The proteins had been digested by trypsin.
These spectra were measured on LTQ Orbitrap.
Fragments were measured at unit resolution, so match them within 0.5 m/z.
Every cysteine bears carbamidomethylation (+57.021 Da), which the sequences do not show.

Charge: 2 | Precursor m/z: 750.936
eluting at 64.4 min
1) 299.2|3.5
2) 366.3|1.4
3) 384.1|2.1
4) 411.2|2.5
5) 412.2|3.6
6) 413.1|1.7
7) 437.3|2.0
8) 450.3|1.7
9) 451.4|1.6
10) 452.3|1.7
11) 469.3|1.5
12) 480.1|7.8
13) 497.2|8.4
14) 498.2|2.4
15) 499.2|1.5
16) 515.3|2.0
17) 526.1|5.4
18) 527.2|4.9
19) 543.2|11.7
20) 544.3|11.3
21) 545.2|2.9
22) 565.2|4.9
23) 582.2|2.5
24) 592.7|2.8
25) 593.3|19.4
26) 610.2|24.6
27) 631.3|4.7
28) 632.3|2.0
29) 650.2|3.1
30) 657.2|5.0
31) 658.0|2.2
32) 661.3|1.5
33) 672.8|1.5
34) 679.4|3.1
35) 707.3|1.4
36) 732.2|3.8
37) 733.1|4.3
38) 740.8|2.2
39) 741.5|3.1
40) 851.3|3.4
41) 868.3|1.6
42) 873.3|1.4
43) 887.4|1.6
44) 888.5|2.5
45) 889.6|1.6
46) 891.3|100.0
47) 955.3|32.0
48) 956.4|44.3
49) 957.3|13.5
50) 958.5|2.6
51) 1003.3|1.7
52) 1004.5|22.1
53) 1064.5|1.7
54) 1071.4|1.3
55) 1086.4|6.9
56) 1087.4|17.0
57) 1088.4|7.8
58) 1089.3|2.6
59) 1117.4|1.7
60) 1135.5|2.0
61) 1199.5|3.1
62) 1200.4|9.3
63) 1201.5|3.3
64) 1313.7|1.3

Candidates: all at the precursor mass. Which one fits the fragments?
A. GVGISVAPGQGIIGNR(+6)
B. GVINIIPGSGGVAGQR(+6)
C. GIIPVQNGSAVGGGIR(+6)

The answer is GVINIIPGSGGVAGQR(+6), option B. b and y ions that find a matching peak: 4 for A, 15 for B and 1 for C.

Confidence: very high, 99%
Fragment matches: b4 at 384.1; b5-17 at 480.1; b5 at 497.2; b5 iso1 at 498.2; a6 at 582.2; y6 or b6-17 at 593.3; b6 at 610.2; y7 at 650.2; a7 at 679.4; b9 at 851.3; y10 at 891.3; y11 at 1004.5; b12 at 1064.5